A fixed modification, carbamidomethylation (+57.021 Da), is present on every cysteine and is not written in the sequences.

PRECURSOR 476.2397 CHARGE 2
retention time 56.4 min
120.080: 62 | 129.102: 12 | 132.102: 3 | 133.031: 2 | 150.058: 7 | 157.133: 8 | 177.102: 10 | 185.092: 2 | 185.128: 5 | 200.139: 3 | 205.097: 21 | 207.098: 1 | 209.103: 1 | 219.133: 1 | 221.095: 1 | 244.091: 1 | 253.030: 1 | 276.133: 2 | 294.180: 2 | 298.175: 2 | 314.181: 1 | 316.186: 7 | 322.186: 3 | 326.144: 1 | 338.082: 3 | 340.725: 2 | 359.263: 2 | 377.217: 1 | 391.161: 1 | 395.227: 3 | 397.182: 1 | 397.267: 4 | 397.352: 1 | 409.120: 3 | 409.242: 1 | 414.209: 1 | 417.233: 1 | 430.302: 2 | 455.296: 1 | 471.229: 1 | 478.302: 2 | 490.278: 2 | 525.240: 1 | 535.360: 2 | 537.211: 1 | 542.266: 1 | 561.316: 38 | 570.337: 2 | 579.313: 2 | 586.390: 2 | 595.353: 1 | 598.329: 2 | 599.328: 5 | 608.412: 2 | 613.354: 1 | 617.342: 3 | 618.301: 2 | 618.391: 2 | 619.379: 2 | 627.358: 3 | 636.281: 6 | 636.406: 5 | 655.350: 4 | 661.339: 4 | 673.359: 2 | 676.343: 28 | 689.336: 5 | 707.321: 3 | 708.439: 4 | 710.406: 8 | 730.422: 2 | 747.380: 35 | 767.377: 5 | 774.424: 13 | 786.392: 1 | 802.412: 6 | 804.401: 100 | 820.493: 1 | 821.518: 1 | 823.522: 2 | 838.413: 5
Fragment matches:
150.06,y1
490.28,y4
561.32,y5
676.34,y6
747.38,y7
804.40,y8
205.10,b2
276.13,b3
391.16,b4
618.30,b6
689.34,b7
802.41,b8
786.39,y8-H2O
177.10,a2
661.34,a7
774.42,a8
157.13,int(AL-CO)
185.13,int(AL)
244.09,int(GAD)
414.21,int(ADAR)
120.08,immonium F
Top candidate: FGADARALM - 99%
Mods: none
Theoretical neutral mass: 950.4644 Da
Precursor error: +0.5 ppm
Share of listed intensity explained: 70%
Backbone bonds with an ion: 8 of 8
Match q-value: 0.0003
From protein: 60 kDa heat shock protein, mitochondrial (HSPD1, P10809)
Residues: 32-40
Observed mass: 950.465 Da

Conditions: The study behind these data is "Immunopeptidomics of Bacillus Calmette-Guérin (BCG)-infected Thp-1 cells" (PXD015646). Conditions of this sample: organism: Homo sapiens infected with Mycobacterium bovis BCG; strain: THP-1; material: macrophage-like cells (PMA-differentiated); treatment: infection with BCG-GFP; extract: HLA class I-bound peptides (W6/32 immunoprecipitation); fraction: pooled odd HPLC fractions. Digestion protocol: none (no protease). The spectra were recorded on Orbitrap Fusion Lumos.